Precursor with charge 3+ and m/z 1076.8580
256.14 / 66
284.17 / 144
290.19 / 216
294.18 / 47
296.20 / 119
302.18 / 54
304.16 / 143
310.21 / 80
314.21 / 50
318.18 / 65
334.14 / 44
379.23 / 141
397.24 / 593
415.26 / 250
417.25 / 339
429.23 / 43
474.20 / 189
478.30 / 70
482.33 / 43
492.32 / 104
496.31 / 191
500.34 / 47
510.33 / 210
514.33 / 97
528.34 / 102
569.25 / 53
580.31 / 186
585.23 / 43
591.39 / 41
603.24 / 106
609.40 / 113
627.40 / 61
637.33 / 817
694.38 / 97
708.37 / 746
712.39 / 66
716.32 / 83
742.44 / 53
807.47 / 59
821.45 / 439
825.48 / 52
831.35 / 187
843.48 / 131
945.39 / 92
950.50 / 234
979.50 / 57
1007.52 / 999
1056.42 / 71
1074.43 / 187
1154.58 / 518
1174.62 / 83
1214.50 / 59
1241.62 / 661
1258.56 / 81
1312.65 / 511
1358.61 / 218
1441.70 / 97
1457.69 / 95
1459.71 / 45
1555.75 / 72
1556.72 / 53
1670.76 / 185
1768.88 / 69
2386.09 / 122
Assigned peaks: 296.20 [b3-H2O] | 304.16 [y2] | 314.21 [b3] | 334.14 [internal FGE] | 397.24 [b4-H2O] | 415.26 [b4] | 417.25 [y3] | 429.23 [internal TIVD] | 474.20 [internal PGFGD] | 500.34 [a5] | 510.33 [b5-H2O] | 528.34 [b5] | 580.31 [y4] | 603.24 [internal PGFGDE] | 609.40 [b6-H2O] | 627.40 [b6] | 637.33 [y5] | 708.37 [y6] | 742.44 [b7] | 821.45 [y7] | 843.48 [b8] | 950.50 [y8] | 1007.52 [y9] | 1154.58 [y10] | 1241.62 [y11] | 1312.65 [y12] | 1441.70 [y13] | 1555.75 [y14] | 1670.76 [y15] | 2386.09 [y22]
Proposed peptide: ISLTIVDTPGFGDEIDNEASFGEIAGYLER (0.99)
Share of listed intensity explained: 72%
Backbone bonds with an ion: 20 of 29
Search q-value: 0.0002

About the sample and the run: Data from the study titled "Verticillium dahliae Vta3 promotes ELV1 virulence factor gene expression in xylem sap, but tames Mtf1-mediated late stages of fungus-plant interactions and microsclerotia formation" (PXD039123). Biological source: Verticillium dahliae JR2. The sample: strain: JR2; material: mycelium; medium: potato dextrose medium; time: 5 days growth; extract: GFP-Trap pull-down eluate. The peptides come from proteins digested with trypsin. Spectra from Q Exactive HF. Fragment m/z values are singly charged equivalents where a charge could be assigned, and as recorded otherwise.